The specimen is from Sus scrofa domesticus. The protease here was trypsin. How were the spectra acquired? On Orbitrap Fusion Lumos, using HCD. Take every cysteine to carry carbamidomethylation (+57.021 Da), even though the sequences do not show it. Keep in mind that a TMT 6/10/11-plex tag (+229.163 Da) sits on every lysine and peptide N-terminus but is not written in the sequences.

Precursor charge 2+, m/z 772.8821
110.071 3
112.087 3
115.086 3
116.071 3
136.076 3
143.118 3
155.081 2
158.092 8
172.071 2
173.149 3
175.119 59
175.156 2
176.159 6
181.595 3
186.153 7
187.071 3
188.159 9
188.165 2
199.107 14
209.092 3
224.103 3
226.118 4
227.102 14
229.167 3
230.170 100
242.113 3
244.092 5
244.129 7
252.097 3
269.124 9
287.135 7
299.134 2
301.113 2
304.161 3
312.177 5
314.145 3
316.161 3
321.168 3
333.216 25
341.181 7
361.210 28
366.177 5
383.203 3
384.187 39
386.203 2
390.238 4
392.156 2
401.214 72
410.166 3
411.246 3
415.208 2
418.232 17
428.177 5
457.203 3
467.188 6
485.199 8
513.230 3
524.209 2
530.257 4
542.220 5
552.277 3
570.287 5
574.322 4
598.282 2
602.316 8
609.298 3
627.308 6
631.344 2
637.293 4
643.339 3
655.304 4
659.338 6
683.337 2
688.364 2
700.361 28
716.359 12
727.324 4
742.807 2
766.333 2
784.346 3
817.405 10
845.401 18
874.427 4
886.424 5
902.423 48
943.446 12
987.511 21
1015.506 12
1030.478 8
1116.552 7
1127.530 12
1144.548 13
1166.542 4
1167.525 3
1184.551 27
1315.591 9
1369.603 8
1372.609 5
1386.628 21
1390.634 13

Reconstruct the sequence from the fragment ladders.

Given a precursor m/z of 772.8821 and a charge of 2+, the neutral mass equals 1543.750 Da.

y ions, from the C-terminus, starting at water plus a proton (19.018):
y1 175.119: +156.101 = R
y2 304.161: +129.042 = E
y3 401.214: +97.053 = P
y4 530.257: +129.043 = E
y5 643.339: +113.082 = L/I
y6 700.361: +57.022 = G
y 886.424: +186.063 = possibly W, or A + D, or E + G (order not shown)
y 943.446: +57.022 = G
y 1030.478: +87.032 = S
y 1127.530: +97.052 = P
y 1184.551: +57.021 = G
Going from the last y ion to the whole peptide (MH+): 360.21 = M with the terminal +229.16

The b series is read from the N-terminus and starts from a proton (1.007):
b1 361.210: +360.203 = M with the terminal +229.16
b2 418.232: +57.022 = G
b4 602.316: +184.084 = possibly P + S (order not shown)
b5 659.338: +57.022 = G
b6 716.359: +57.021 = G
b7 845.401: +129.042 = E
b8 902.423: +57.022 = G
b9 1015.506: +113.083 = L/I
b10 1144.548: +129.042 = E
Between the last b ion and the whole peptide (MH+ - H2O): 382.20 = unidentified residues

We match the spectrum to MGPSGGEGLEPER, calculated mass 1543.750 Da. Caveat: nothing in these steps tells L from I.

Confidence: 99%
Explained peaks: 112.087 = imm(R-NH3), 155.081 = internal GP, 158.092 = y1-NH3, 175.119 = y1, 187.071 = internal GE, 199.107 = internal EP-CO, 209.092 = internal EP-H2O, 224.103 = internal GPS-H2O, 227.102 = internal EP, 230.170 = tag ion, 242.113 = internal GPS, 244.092 = internal GGE, 287.135 = y2-NH3, 299.134 = internal GPSG, 301.113 = internal GGEG, 304.161 = y2, 333.216 = a1, 361.210 = b1, 383.203 = y3-H2O, 384.187 = y3-NH3, 390.238 = a2, 401.214 = y3, 415.208 = y7++, 418.232 = b2, 428.177 = internal PSGGE, 485.199 = internal PSGGEG, 513.230 = y4-NH3, 530.257 = y4, 574.322 = a4, 602.316 = b4, 631.344 = a5, 643.339 = y5, 659.338 = b5, 683.337 = y6-NH3, 688.364 = a6, 700.361 = y6, 716.359 = b6, 817.405 = a7, 845.401 = b7, 874.427 = a8, 886.424 = y8, 902.423 = b8, 943.446 = y9, 987.511 = a9, 1015.506 = b9, 1030.478 = y10, 1116.552 = a10, 1127.530 = y11, 1144.548 = b10, 1166.542 = y12-H2O, 1167.525 = y12-NH3, 1184.551 = y12